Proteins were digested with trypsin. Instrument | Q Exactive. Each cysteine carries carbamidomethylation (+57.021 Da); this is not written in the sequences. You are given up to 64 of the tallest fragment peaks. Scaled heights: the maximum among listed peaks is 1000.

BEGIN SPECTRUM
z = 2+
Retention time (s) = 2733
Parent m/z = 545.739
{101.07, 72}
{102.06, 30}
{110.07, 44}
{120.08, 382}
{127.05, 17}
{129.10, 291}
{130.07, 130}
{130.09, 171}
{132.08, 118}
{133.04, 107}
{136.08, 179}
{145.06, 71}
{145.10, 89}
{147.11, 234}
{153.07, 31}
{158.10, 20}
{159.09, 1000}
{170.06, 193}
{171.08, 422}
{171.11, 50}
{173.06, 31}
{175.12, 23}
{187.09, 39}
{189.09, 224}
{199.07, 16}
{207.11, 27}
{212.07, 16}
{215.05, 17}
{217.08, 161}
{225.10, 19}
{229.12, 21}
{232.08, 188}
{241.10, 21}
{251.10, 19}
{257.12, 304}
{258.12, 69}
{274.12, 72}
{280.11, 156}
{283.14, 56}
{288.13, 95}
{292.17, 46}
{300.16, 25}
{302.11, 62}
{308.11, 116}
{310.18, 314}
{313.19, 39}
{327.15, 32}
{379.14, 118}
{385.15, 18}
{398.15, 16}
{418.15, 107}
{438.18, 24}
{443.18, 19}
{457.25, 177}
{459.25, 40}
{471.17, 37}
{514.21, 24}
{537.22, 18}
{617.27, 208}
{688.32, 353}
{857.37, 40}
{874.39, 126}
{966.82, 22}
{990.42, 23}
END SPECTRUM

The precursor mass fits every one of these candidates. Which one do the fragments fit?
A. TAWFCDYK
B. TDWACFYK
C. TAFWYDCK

B, sequence TDWACFYK. How many b and y ions does each candidate match? 2 for A, 7 for B and 1 for C.

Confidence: 0.99
Peak assignments: imm(W) at 159.09, imm(F) at 120.08, y5 at 688.32, y2 at 310.18, y1-H2O at 129.10, y1 at 147.11, a2 at 189.09, y4 at 617.27, internal-AC at 232.08, imm(Y) at 136.08, y3 at 457.25, y1-NH3 at 130.09, b2 at 217.08, internal-CF-CO at 280.11, y6 at 874.39, internal-ACF at 379.14, internal-CF at 308.11, internal-WAC at 418.15, imm(C(cam)) at 133.04, internal-DW-CO at 274.12, internal-WA at 258.12, internal-DW at 302.11, y2-H2O at 292.17, y6-NH3 at 857.37, internal-CFY at 471.17, b3-H2O at 385.15, p-NH3^2+ at 537.22, b2-H2O at 199.07